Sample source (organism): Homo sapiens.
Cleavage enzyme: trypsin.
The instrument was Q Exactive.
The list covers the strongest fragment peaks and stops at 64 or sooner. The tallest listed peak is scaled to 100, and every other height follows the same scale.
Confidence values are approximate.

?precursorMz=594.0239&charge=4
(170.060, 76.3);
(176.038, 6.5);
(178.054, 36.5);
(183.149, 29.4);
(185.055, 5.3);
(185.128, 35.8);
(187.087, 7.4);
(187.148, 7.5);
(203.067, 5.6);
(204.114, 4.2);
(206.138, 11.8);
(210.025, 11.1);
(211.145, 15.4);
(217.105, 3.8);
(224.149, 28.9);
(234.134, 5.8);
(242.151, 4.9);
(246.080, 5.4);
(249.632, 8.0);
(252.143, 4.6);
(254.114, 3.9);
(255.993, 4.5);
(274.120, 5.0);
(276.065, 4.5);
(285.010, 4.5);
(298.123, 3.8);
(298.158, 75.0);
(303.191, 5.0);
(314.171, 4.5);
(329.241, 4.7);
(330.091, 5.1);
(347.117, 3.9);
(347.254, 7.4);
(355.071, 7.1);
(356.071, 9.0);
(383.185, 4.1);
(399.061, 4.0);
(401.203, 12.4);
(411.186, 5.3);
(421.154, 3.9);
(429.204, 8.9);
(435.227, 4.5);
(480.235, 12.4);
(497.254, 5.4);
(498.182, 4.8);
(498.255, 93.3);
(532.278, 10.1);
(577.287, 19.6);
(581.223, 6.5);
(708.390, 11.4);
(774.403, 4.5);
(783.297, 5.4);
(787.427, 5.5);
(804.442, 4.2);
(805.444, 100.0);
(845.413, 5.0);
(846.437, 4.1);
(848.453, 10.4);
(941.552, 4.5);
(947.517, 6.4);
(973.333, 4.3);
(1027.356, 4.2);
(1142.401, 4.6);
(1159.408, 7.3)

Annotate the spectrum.
PL-28 internal = 183.149; SD-18 internal = 185.055; y1 = 185.128; SD internal = 203.067; K[Label:13C(6)15N(2)]S-18 internal = 206.138; PL internal = 211.145; K[Label:13C(6)15N(2)]S internal = 224.149; y4^2+ = 249.632; DK[Label:13C(6)15N(2)] internal = 252.143; WS internal = 274.120; C[Carbamidomethyl]D internal = 276.065; y5^2+ = 298.158; y2 = 314.171; b2 = 347.117; K[Label:13C(6)15N(2)]PL internal = 347.254; y3 = 401.203; PPSE internal = 411.186; y4 = 498.255; b4-17 = 581.223; y6 = 708.390; y7-18 = 787.427; y7 = 805.444; y8 = 941.552; b8-17 = 1027.356; b9 = 1159.408

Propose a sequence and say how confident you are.
WC[Carbamidomethyl]DK[Label:13C(6)15N(2)]SDEDDWSK[Label:13C(6)15N(2)]PLPPSER[Label:13C(6)15N(4)]
Match confidence: very high

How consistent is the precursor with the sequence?
The theoretical m/z is 594.0220, which gives an error of +3.2 ppm.

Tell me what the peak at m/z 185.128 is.
For m/z 185.128, the assignment is y1: the last residue (R), charge 1+.